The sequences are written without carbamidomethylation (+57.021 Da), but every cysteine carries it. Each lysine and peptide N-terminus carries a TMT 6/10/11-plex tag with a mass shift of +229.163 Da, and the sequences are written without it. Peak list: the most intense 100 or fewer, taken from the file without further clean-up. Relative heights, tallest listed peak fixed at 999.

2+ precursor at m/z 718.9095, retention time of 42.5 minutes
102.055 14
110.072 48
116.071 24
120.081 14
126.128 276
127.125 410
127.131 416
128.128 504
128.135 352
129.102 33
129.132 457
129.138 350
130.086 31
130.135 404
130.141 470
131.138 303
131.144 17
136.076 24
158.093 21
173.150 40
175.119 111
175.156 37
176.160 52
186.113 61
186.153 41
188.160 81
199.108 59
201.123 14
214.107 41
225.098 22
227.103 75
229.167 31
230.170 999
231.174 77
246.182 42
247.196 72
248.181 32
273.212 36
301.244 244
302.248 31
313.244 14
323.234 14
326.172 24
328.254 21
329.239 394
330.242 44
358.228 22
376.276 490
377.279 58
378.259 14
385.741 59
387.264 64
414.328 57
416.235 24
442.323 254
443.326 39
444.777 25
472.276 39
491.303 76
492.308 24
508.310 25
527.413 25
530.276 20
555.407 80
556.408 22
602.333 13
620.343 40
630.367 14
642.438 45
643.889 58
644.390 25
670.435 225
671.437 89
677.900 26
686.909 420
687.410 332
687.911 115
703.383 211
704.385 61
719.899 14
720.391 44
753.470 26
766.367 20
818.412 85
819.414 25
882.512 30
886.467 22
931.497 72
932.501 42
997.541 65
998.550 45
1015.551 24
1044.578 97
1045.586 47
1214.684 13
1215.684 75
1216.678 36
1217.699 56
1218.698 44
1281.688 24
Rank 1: VILDM(ox)EDK
Conf.: very high, 99%
Modifications: oxidation on M5
Calculated mass: 1435.7998 Da
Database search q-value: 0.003
Taxon: Mus musculus
Neutral mass: 1435.804 Da
Interpreted peaks: y1 376.276, y2 491.303, y3 620.343, b1 329.239, b2 442.323, b3 555.407, b4 670.435, y3-H2O 602.333, y4-CH4SO 703.383, y5-CH4SO 818.412, y6-CH4SO 931.497, y7-CH4SO 1044.578, b5-CH4SO 753.470, b6-CH4SO 882.512, b7-CH4SO 997.541, a1 301.244, a2 414.328, a3 527.413, a4 642.438, precursor-CH4SO(2+) 686.909, imm E 102.055, cleaved tag 230.170, reporter ion 126.128, reporter ion 127.125, reporter ion 127.131, reporter ion 128.128, reporter ion 128.135, reporter ion 129.132, reporter ion 129.138, reporter ion 130.135, reporter ion 130.141, reporter ion 131.138, reporter ion 131.144, cleaved tag 13C 231.174, a1 13C 302.248, b1 13C 330.242, y1 13C 377.279, b2 13C 443.326, y2 13C 492.308, b3 13C 556.408, b4 13C 671.437, precursor-CH4SO(2+) 13C 687.410, precursor-CH4SO(2+) 13C2 687.911, y4-CH4SO 13C 704.385, y5-CH4SO 13C 819.414, y6-CH4SO 13C 932.501, b7-CH4SO 13C 998.550, y7-CH4SO 13C 1045.586

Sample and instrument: The sample analysed here came from Mus musculus. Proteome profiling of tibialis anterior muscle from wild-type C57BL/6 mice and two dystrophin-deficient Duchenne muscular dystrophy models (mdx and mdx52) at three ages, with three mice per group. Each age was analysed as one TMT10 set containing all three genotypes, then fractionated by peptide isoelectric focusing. The sample: strain: C57BL/6 background; material: tibialis anterior muscle; health: mixed: healthy and Duchenne muscular dystrophy models; time: 16 weeks of age; multiplexed genotypes: wild type, mdx, mdx52 (3 mice each); fraction: IEF fraction 25. The protein sample was treated with trypsin for digestion. Setup: Q Exactive, HCD.